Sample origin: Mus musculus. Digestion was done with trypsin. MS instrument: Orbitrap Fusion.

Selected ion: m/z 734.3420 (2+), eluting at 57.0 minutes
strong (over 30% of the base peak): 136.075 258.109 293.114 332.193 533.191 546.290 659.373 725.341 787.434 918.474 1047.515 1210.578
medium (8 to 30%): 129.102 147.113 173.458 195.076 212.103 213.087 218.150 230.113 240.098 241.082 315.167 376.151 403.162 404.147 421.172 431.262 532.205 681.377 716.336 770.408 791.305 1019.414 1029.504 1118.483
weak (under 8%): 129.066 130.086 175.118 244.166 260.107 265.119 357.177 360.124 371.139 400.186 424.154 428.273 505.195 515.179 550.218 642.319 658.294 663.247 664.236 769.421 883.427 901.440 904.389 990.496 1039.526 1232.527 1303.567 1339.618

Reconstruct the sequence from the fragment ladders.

Precursor: m/z 734.3420; charge: 2+; neutral mass: 1466.669 Da.

With water plus a proton (19.018) as the starting point, the y ladder from the C-terminus reads:
y1 147.113: +128.095 = K
y2 218.150: +71.037 = A
y3 332.193: +114.043 = N
y4 431.262: +99.069 = V
y5 546.290: +115.028 = D
y6 659.373: +113.083 = L/I
y7 787.434: +128.061 = Q
y8 918.474: +131.040 = M
y9 1047.515: +129.041 = E
y10 1210.578: +163.063 = Y
y11 1339.618: +129.040 = E
What remains between the final y ion and the whole peptide (MH+)? 128.06 = Q

Starting from a proton (1.007), the b series reads from the N-terminus:
b2 258.109: +257.102 = a gap consistent with A + W, or E + Q
b3 421.172: +163.063 = Y
b4 550.218: +129.046 = E

Spectrum assigned to QEYEMQLDVNAK (calc. 1466.671 Da). Note that the steps do not separate L from I.

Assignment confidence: very high, 99%
Labelled peaks: 129.10 y1-H2O | 130.09 y1-NH3 | 136.08 Imm-Y | 147.11 y1 | 218.15 y2 | 230.11 a2 | 240.10 b2-H2O | 241.08 b2-NH3 | 258.11 b2 | 260.11 internal-MQ | 265.12 internal-EY-CO | 293.11 internal-EY | 315.17 y3-NH3 | 332.19 y3 | 357.18 internal-QLD | 400.19 internal-DVNA | 403.16 b3-H2O | 404.15 b3-NH3 | 421.17 b3 | 424.15 internal-YEM | 431.26 y4 | 532.21 b4-H2O | 533.19 b4-NH3 | 546.29 y5 | 550.22 b4 | 659.37 y6 | 663.25 b5-H2O | 664.24 b5-NH3 | 725.34 p-H2O++ | 769.42 y7-H2O | 770.41 y7-NH3 | 787.43 y7 | 791.31 b6-H2O | 901.44 y8-NH3 | 904.39 b7-H2O | 918.47 y8 | 1019.41 b8-H2O | 1029.50 y9-H2O | 1047.52 y9 | 1118.48 b9-H2O | 1210.58 y10 | 1232.53 b10-H2O | 1303.57 b11-H2O | 1339.62 y11